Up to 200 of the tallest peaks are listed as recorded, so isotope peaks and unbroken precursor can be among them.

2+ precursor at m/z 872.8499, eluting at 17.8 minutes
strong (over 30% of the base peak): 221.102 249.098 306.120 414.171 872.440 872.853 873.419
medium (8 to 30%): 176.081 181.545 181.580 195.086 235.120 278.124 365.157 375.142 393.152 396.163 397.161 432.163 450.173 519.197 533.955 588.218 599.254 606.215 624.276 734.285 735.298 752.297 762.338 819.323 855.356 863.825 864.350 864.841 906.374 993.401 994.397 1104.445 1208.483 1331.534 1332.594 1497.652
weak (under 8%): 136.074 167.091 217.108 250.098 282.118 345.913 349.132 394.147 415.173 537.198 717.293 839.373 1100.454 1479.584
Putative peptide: [Gln->pyro-Glu]-QHGSGSSQSSGYGQHGSN, probability 0.99
Modified residues: cyclisation to pyroglutamate on the N-terminus
Error: +1.1 ppm
Intensity explained: 57%
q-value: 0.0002
Source protein: Filaggrin-2 (FLG2, Q5D862)
Location: 1078-1095
Measured neutral mass: 1743.685 Da
Stretches of unproven order: Q1-H2, S7-Q8, S10-Y12, G13-Q14, H15-N18
What each peak is:
m/z 414.17: y4
m/z 599.25: y6
m/z 906.37: y9
m/z 993.40: y10
m/z 1208.48: y12
m/z 249.10: b2
m/z 306.12: b3
m/z 393.15: b4
m/z 450.17: b5
m/z 537.20: b6
m/z 752.30: b8
m/z 1331.53: b14
m/z 396.16: y4-H2O
m/z 1104.45: y11-NH3
m/z 1479.58: y16-NH3
m/z 375.14: b4-H2O
m/z 432.16: b5-H2O
m/z 519.20: b6-H2O
m/z 734.29: b8-H2O
m/z 221.10: a2
m/z 278.12: a3
m/z 365.16: a4
m/z 872.85: prec²⁺
m/z 167.09: int HG-CO
m/z 195.09: int HG
m/z 282.12: int HGS
m/z 136.07: imm(Y)
m/z 415.17: y4 13C
m/z 994.40: y10 13C

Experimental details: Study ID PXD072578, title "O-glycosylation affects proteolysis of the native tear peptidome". The sample was prepared from Homo sapiens. Experimental condition: material: tear fluid; extract: endogenous peptides (10 kDa filtrate). Keep in mind that nobody digested this sample with a protease before measuring it. Acquisition: HCD on Orbitrap Eclipse.